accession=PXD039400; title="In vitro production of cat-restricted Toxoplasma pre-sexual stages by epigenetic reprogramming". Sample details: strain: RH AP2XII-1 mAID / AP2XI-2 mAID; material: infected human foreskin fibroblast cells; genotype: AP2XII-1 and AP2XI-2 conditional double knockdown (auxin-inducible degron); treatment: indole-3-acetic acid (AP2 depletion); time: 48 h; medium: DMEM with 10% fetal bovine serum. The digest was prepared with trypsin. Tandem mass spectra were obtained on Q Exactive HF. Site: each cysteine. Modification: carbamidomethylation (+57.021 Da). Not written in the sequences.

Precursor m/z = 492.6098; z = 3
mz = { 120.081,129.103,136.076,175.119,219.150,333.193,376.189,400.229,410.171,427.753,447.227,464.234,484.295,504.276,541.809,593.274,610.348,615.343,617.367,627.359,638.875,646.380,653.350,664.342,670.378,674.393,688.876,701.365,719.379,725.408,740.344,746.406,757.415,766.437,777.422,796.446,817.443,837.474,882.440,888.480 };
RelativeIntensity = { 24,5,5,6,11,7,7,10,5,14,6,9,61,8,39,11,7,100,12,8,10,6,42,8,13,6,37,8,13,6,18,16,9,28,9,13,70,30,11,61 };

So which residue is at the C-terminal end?
That is arginine (R).

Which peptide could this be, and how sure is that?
{"VFFDIAIGGRPAGR": "very strong"}

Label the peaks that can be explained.
120.081 is immonium F, 175.119 is y1, 219.150 is a2, 376.189 is int. FDI, 400.229 is y4, 410.171 is int. FFD, 427.753 is y9++, 447.227 is int. FDIA, 484.295 is y10++, 541.809 is y11++, 615.343 is y12++, 653.350 is y7-NH3, 670.378 is y7, 688.876 is y13++, 766.437 is y8-NH3, 837.474 is y9-NH3